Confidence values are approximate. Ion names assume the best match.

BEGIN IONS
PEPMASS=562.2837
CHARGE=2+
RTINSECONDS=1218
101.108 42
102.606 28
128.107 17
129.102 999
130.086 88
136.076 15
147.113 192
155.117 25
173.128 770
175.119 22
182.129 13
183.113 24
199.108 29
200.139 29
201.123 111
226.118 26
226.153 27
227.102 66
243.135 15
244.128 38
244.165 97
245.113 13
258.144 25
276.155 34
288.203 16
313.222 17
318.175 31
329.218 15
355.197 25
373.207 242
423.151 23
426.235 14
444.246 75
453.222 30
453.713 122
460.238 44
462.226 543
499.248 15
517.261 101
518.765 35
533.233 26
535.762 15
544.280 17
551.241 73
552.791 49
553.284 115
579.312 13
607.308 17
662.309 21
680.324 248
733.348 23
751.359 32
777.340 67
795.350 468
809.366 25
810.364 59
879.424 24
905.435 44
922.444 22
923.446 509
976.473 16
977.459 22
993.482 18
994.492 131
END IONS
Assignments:
immonium K 101.11
y1-H2O 129.10
y1-NH3 130.09
immonium Y 136.08
y1 147.11
a2 173.13
b2-H2O 183.11
int PE-CO 199.11
b2 201.12
int PE 227.10
int KD 244.13
y2-H2O 258.14
y2 276.16
b3 329.22
y3-H2O 355.20
y3 373.21
int DYGS 423.15
b4-H2O 426.24
b4 444.25
y8-H2O(2+) 453.22
y8-NH3(2+) 453.71
y4 460.24
y8(2+) 462.23
y5-H2O 499.25
y5 517.26
y9(2+) 518.77
prec-H2O(2+) 553.28
a5 579.31
b5 607.31
y6-H2O 662.31
y6 680.32
b7-H2O 733.35
b7 751.36
y7-H2O 777.34
y7 795.35
y8-H2O 905.44
y8 923.45
b9 977.46
Best hit: SIKDYGSPEK
How sure: 99%
Formula: C49H78N12O18
Error: -2.5 ppm
Bond coverage: 9 of 9
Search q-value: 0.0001
Measured neutral mass: 1122.553 Da
Order not shown by the fragments: none

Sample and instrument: Sample species: Marchantia polymorpha. Sample details: run type: fraction series; material: thallus with rhizoids; pooled conditions: Tak-1, Tak-2, Mpfer-1, Mpmri-1; extract: strong cation exchange fractionation; fraction: SCX fraction 7. Digestion protease: trypsin. The mass spectrometer used was Q Exactive Plus, with HCD as the fragmentation method.